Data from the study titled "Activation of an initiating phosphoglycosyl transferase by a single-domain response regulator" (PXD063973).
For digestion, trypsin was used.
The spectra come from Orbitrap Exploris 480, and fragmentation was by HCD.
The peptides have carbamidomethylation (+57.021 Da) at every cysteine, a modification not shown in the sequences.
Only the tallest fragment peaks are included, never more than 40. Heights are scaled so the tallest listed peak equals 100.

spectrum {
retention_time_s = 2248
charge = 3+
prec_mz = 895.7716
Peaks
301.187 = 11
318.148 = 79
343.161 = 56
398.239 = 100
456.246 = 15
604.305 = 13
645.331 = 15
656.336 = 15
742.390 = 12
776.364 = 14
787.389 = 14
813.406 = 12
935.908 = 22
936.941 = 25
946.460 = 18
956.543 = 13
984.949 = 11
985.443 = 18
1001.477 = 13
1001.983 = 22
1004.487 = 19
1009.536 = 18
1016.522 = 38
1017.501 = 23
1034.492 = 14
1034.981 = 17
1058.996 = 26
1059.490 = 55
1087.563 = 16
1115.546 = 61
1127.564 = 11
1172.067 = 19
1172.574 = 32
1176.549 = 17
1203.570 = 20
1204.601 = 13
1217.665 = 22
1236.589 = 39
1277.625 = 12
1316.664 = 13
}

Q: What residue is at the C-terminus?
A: Arginine (R)

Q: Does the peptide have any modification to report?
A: None.

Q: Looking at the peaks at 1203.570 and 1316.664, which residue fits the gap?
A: Measured gap 113.094 versus residue mass 113.084: a match to leucine or isoleucine (L/I).

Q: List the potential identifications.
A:
* NVEILDEGELGEALWAGLGDGKEDR (near certain)

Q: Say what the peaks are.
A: 604.305: y5; 776.364: y7; 946.460: y9; 1017.501: y10; 1203.570: y11; 1316.664: y12; 787.389: y15++; 936.941: y18++; 1001.477: y19++; 1058.996: y20++; 1115.546: y21++; 1172.067: y22++; 1236.589: y23++; 343.161: b3; 456.246: b4; 813.406: b7; 1277.625: y24-NH3++; 1001.983: y19++ isotope; 1059.490: y20++ isotope; 1172.574: y22++ isotope

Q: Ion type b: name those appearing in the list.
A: b3, b4 and b7.

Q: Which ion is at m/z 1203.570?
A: The peak at m/z 1203.570 is the ion y11, which here means the last 11 residues (WAGLGDGKEDR), charge 1+.

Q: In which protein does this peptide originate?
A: Adenylyl-sulfate kinase (MXAN_4064, Q1D531), residues 36 to 60.